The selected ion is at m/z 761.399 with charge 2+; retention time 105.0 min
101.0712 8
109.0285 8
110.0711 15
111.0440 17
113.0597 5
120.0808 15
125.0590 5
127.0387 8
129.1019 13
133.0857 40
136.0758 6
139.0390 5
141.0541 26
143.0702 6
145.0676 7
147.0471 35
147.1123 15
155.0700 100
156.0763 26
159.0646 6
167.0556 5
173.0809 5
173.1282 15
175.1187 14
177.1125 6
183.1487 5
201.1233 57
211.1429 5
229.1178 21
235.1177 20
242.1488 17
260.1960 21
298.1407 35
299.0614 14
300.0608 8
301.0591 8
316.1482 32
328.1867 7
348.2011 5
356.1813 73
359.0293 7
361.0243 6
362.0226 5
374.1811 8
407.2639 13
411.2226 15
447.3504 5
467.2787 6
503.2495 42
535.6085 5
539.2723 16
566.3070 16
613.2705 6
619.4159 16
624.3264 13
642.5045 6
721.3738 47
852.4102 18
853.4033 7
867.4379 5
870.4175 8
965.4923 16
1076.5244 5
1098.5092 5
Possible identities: {"DLSLQLMPHIFAH": "99%"}
Molecular formula: C70H108N18O18S
Calculated monoisotopic mass: 1520.7810 Da
Matched intensity: 36%
Bonds covered: 8 of 12
Source protein: Threonine synthase-like 1 (THNSL1, Q8IYQ7)
Location: 352-364
Protein's organism: Homo sapiens
Precursor neutral mass: 1520.783 Da
Order not shown by the fragments: D1-L2, L4-Q5, H9-I10, F11-A12
Fragment assignments: 156.08 -> y1, 374.18 -> y3, 624.33 -> y5, 721.37 -> y6, 852.41 -> y7, 965.49 -> y8, 229.12 -> b2, 316.15 -> b3, 1076.52 -> y9-NH3, 298.14 -> b3-H2O, 411.22 -> b4-H2O, 539.27 -> b5-H2O, 201.12 -> a2, 348.20 -> internal PHI, 566.31 -> internal PHIFA, 101.07 -> imm(Q), 110.07 -> imm(H), 120.08 -> imm(F)

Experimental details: Sample origin: Homo sapiens. Tandem mass spectra were obtained by HCD.